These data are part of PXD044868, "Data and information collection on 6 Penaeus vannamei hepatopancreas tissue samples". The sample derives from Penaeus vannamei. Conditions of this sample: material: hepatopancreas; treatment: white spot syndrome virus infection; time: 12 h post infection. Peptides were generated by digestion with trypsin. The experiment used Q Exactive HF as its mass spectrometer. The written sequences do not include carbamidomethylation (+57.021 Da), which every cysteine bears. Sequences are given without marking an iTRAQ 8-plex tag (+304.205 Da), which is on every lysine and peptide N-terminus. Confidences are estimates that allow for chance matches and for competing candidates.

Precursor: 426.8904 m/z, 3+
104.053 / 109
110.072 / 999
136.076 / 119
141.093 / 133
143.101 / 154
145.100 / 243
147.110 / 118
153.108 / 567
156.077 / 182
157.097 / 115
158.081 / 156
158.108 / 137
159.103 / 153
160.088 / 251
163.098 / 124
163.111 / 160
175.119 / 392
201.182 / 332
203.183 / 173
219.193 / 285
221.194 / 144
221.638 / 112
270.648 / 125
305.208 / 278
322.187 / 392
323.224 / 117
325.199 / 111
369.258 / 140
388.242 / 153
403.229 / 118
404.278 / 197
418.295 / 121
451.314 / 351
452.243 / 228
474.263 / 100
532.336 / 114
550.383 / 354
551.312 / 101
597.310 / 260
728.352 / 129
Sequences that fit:
- M[+15.9949]VMGHLDR (prob. 99%)
Molecular formula: C46[13C]7H91N16[15N]O15S2
Calculated mass: 1277.6527 Da
Error: -2.6 ppm
Explained intensity: 29%
Backbone bonds with an ion: 6 of 7
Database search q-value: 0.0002
Protein match: Putative phosphotriesterase-related protein (C7M84_014984, A0A3R7LYV0)
Location: 226-233
Measured neutral mass: 1277.649 Da
Residues whose order the peaks leave open: L6-D7
Marked peaks:
m/z 175.119: y1
m/z 403.229: y3
m/z 270.648: y4²⁺
m/z 597.310: y5
m/z 728.352: y6
m/z 452.243: b1
m/z 551.312: b2
m/z 104.053: imm(M)
m/z 110.072: imm(H)